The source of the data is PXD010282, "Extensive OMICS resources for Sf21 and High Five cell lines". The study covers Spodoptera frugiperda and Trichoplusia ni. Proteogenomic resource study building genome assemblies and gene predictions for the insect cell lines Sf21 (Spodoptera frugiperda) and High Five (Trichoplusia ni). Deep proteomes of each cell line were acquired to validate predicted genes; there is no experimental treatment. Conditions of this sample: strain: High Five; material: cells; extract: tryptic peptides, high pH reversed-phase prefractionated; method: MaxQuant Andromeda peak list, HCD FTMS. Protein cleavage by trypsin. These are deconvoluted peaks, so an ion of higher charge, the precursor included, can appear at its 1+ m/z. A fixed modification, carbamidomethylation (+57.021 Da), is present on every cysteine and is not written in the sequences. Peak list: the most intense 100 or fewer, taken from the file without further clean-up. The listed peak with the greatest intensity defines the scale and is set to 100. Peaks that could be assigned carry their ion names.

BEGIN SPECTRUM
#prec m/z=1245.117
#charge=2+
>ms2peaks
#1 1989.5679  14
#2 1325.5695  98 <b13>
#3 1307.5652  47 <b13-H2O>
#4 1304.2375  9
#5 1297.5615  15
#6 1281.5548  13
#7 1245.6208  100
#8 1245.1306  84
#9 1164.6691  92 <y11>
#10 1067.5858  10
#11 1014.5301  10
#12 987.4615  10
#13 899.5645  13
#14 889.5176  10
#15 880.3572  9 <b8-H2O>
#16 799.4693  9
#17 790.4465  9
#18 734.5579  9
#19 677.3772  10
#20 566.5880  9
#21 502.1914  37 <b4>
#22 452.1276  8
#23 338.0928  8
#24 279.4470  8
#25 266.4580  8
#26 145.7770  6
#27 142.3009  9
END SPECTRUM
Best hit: RDDDHASTPASATPPPSINALVEK - 0.60
Precursor neutral mass: 2488.219 Da